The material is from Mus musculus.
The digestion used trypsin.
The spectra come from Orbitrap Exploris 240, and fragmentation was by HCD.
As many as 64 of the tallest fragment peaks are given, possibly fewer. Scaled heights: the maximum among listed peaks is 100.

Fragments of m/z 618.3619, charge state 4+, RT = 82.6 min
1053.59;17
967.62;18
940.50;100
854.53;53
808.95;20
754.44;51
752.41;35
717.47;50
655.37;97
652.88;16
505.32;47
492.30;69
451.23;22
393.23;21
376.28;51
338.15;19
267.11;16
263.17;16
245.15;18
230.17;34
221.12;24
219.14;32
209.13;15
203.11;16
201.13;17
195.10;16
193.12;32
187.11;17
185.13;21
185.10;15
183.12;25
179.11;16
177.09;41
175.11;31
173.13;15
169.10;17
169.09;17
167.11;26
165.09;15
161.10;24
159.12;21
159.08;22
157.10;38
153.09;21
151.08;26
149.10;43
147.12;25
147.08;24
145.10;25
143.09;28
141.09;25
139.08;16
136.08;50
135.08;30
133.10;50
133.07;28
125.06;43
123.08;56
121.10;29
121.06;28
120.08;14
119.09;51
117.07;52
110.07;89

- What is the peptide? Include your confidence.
  (tmt)-YVYVADILAHEIHVLEK(tmt) (high)

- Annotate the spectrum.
  110.07 -> imm(H); 136.08 -> imm(Y); 230.17 -> intact tag; 338.15 -> int AHE; 376.28 -> y1; 393.23 -> b1; 451.23 -> int LAHE; 492.30 -> b2; 505.32 -> y2; 652.88 -> y9^2; 655.37 -> b3; 717.47 -> y4; 752.41 -> b11^2; 754.44 -> b4; 808.95 -> b12^2; 854.53 -> y5; 940.50 -> b6; 967.62 -> y6; 1053.59 -> b7

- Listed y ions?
  y1, y2, y4, y5, y6 and y9.